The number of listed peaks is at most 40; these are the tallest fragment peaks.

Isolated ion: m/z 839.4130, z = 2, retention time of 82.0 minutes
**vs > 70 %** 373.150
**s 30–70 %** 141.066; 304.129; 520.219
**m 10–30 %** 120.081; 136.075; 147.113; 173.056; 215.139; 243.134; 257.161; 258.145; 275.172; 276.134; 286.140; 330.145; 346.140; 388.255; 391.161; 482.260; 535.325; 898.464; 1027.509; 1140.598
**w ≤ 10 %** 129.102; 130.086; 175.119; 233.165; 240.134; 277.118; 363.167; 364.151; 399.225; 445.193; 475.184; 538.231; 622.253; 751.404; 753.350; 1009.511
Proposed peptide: [+43.0058]-PYSFIEFDTFIQK (near certain, 99%)
Precursor error: +1.7 ppm; Cleavages seen: 11 of 12; Observed mass: 1676.811 Da; Residues whose order the peaks leave open: D8-T9
Ions assigned:
y1	147.11
y2	275.17
y3	388.26
y4	535.33
y6	751.40
y7	898.46
y8	1027.51
y9	1140.60
b1	141.07
b2	304.13
b3	391.16
b4	538.23
y1-H2O	129.10
y1-NH3	130.09
y2-H2O	257.16
y2-NH3	258.15
b3-H2O	373.15
b4-H2O	520.22
a2	276.13
a3	363.17
internal IE-CO	215.14
internal IE	243.13
internal EF	277.12
internal FDT-H2O	346.14
internal FDT	364.15
F immonium	120.08
Y immonium	136.08

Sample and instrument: Sample: Homo sapiens. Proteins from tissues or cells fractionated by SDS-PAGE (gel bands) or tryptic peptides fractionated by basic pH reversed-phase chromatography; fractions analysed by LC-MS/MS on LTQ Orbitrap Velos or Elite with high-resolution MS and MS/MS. Conditions of this sample: clinical group: histologically normal; time: adult; material: monocytes; extract: basic reversed-phase peptide fractionation; method: basic reversed-phase fractionation, LTQ Orbitrap Elite; fraction: 02. Enzyme: trypsin. Fragmentation: HCD.